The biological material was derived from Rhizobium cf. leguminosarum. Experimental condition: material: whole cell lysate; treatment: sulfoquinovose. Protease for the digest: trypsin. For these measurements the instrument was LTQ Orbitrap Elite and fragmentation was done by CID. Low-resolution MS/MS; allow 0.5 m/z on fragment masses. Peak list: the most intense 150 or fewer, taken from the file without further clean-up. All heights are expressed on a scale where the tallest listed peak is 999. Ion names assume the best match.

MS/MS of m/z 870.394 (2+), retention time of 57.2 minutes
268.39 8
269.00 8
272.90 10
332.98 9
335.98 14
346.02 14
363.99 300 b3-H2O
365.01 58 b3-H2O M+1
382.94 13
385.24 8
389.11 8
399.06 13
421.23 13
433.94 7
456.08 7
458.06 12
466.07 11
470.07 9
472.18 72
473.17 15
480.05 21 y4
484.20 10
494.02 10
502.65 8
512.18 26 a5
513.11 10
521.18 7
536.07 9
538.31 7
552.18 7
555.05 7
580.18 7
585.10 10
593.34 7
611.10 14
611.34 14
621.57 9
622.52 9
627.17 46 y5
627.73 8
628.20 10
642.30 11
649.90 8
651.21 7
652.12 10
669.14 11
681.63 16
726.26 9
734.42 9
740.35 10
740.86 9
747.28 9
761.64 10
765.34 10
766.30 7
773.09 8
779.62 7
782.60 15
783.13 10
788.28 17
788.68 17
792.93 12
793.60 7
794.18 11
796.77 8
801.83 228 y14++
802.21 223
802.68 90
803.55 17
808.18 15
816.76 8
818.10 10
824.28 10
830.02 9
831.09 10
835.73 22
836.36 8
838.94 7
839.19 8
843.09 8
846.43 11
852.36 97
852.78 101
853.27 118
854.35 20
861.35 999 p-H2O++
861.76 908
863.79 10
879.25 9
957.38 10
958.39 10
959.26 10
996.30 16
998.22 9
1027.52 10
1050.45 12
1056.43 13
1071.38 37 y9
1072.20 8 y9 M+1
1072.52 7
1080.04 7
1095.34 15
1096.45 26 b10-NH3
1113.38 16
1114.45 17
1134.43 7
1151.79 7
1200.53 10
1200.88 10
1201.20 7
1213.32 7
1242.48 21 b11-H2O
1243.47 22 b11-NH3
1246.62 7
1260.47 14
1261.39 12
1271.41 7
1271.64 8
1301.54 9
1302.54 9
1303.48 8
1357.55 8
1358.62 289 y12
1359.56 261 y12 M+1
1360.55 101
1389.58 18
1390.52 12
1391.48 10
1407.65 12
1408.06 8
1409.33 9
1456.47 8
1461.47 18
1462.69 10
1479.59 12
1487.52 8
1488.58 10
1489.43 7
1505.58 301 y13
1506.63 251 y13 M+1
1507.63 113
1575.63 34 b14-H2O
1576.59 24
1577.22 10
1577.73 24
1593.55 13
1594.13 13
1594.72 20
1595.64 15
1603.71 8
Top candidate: HPFGTENAC[Carbamidomethyl]VFFADK
Match confidence: confident
Modified residues: carbamidomethylation on C9
Elemental formula: C79H110N20O23S
Monoisotopic mass: 1738.7773 Da
Cleavages seen: 6 of 14
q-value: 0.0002
Precursor neutral mass: 1738.773 Da
Order not shown by the fragments: G4-E6, N7-V10, F12-K15